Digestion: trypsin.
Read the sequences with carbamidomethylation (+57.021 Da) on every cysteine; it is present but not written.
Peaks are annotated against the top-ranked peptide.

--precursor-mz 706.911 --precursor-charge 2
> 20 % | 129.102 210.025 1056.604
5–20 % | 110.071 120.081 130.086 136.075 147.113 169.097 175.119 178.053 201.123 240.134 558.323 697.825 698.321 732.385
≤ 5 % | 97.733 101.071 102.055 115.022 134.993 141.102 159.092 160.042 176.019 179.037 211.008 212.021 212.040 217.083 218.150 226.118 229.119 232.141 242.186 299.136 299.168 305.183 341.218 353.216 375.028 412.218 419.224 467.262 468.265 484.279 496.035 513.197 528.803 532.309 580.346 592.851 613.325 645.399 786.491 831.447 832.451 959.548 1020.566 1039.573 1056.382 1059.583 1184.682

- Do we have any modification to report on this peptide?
  No, there is none to report.

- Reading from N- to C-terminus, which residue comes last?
  That is lysine (K).

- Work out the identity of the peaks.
  147.113 = y(1) +K, 218.150 = y(2) +A, 305.183 = y(3) +S, 419.224 = y(4) +N, 532.309 = y(5) +I, 645.399 = y(6) +L, 959.548 = y(9) +SNL, 1056.604 = y(10) +P, 528.803 = y(10)^2+, 1184.682 = y(11) +K, 592.851 = y(11)^2+, 229.119 = b(2) +DI, 129.102 = y(1)-H2O, 130.086 = y(1)-NH3, 1039.573 = y(10)-NH3, 201.123 = a(2), 299.136 = int. PSN, 341.218 = int. NLL, 412.218 = int. PSNL

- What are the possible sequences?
  DIKPSNLLINSAK
ID confidence: almost certain, 99%
Close rivals: none